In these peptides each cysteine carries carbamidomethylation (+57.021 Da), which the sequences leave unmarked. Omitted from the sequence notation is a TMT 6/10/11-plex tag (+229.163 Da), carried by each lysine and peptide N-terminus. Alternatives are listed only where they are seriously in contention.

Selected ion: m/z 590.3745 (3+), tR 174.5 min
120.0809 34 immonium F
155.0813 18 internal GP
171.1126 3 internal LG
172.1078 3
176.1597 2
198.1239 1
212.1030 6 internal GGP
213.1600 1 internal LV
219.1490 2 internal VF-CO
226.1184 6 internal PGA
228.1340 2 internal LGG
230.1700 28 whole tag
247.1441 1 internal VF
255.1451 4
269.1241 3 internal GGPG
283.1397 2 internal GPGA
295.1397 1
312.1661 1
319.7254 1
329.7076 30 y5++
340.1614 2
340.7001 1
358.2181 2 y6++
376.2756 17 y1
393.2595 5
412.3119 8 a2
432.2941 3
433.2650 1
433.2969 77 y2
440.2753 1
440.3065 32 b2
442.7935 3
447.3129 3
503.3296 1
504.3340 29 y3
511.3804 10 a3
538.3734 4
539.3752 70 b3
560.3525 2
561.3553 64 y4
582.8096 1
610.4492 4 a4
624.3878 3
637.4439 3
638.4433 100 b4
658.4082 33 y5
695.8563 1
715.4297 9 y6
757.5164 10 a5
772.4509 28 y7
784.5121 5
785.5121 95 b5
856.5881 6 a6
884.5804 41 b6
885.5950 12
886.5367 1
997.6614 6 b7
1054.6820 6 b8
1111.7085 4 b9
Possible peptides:
- PLVVFVLGGPGAGK, probability 99%
Formula: C79[13C]8H143N17[15N]2O19; Calculated monoisotopic mass: 1768.1017 Da; Matched intensity: 92%; Bonds covered: 12 of 13; Protein match: UMP-CMP kinase (CMPK1, P30085); Position in protein: 3-16; Observed mass: 1768.102 Da

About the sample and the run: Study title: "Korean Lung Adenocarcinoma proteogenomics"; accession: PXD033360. The sample derives from Homo sapiens. Recorded for this sample: material: lung tissue; clinical group: never-smoker lung adenocarcinoma without EGFR or ALK alteration; extract: tryptic peptides, high-pH reversed-phase fraction, global proteome; fraction: 1. enzyme=trypsin. Measured on Q Exactive (HCD).